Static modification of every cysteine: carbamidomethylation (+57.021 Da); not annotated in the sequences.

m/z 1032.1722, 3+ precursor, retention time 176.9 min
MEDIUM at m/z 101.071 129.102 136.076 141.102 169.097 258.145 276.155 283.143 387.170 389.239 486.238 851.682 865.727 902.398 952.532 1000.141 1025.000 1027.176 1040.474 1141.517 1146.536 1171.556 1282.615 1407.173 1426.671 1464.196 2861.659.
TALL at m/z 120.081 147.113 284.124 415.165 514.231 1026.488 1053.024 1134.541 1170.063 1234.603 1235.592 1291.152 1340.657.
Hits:
1. PADMVIEAYGHGQRTFGENYVQELLEK: probable, 90%
Calculated mass: 3093.4866 Da
Mass error: +2.6 ppm
Bond coverage: 11 of 26
Source protein: Pyridoxal phosphate homeostasis protein (PLPBP, O94903)
Residues whose order the peaks leave open: P1-A2, G10-L24
Marked peaks: 101.071 -> imm Q, 120.081 -> imm F, 129.102 -> y1-H2O, 136.076 -> imm Y, 141.102 -> a2, 147.113 -> y1, 169.097 -> b2, 258.145 -> y2-H2O, 276.155 -> y2, 284.124 -> b3, 387.170 -> a4, 389.239 -> y3, 415.165 -> b4, 486.238 -> a5, 514.231 -> b5, 1026.488 -> precursor-NH3+++, 1053.024 -> y18++, 1134.541 -> y19++, 1170.063 -> y20++, 1234.603 -> y21++, 1282.615 -> y22-NH3++, 1291.152 -> y22++, 1340.657 -> y23++

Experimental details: The specimen is from Homo sapiens. Sample details: method: Q Exactive, LC-MS/MS. Peptides were generated by digestion with trypsin. Fragment ions were generated by HCD.